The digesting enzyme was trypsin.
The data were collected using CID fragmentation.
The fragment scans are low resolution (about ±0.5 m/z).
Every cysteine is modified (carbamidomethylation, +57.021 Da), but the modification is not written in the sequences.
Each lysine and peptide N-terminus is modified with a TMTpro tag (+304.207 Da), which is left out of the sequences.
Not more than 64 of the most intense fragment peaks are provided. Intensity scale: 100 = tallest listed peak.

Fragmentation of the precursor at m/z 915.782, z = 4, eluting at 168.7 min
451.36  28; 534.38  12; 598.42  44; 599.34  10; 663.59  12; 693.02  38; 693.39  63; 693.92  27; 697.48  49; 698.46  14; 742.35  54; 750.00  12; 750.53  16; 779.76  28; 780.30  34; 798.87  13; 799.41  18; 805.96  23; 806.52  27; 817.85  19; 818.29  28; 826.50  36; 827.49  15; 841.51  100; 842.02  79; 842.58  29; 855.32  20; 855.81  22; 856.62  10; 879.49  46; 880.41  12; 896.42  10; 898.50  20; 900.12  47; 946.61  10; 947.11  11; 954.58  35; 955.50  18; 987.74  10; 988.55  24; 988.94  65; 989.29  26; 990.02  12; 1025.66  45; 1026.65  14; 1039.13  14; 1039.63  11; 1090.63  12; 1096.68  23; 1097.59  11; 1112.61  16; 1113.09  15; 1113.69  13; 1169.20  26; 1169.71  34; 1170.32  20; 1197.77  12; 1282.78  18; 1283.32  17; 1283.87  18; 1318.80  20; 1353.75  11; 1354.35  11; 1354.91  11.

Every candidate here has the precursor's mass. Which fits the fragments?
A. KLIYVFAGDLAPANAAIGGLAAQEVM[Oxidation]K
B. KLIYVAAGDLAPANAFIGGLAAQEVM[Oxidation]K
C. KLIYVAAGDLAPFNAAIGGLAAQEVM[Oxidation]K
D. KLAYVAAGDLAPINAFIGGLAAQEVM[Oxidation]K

D, namely KLAYVAAGDLAPINAFIGGLAAQEVM[Oxidation]K. b and y ions matched: 14 for A, 15 for B, 13 for C and 18 for D.

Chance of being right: 99%
Matched peaks:
451.36,y1
598.42,y2
697.48,y3
826.50,y4
954.58,y5
1025.66,y6
1096.68,y7
663.59,b7^2
805.96,b10^2
841.51,b11^2
946.61,b13^2
1039.13,b15^2
1112.61,b16^2
1169.20,b17^2
1197.77,b18^2
1282.78,b20^2
1353.75,b22^2
1354.91,a8
599.34,y2+i
698.46,y3+i
827.49,y4+i
955.50,y5+i
1026.65,y6+i
1097.59,y7+i